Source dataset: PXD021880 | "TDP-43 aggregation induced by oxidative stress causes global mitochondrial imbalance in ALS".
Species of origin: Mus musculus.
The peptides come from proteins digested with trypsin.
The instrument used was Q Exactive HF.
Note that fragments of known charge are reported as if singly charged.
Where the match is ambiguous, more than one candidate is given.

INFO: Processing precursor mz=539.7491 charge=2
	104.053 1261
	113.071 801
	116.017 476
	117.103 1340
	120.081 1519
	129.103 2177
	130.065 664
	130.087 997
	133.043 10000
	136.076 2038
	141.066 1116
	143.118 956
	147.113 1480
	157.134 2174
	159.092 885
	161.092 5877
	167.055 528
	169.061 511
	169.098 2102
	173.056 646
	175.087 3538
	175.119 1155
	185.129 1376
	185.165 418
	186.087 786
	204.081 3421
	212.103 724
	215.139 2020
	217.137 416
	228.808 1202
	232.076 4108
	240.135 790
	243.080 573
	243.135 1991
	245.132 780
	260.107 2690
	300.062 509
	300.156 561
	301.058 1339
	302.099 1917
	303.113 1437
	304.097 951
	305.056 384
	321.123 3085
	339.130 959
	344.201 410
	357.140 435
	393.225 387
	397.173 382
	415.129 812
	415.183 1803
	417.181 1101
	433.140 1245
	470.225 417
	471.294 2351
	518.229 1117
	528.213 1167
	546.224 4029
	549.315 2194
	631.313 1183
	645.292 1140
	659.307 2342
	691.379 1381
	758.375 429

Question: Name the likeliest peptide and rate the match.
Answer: IEGDMIVC(cam)AA
Assignment confidence: confident
Other candidates: nothing close

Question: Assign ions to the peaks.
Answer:
y(2) 161.092
y(3) 321.123
b(2) 243.135
b(3) 300.156
b(4) 415.183
b(5) 546.224
b(6) 659.307
b(7) 758.375
y(3)-H2O 303.113
b(4)-H2O 397.173
b(5)-H2O 528.213
a(2) 215.139
a(5) 518.229
a(6) 631.313
int(EGD) 302.099
int(GDM) 304.097
int(MIV) 344.201
int(GDMI) 417.181
int(EGDM) 433.140
M immonium 104.053
C(cam) immonium 133.043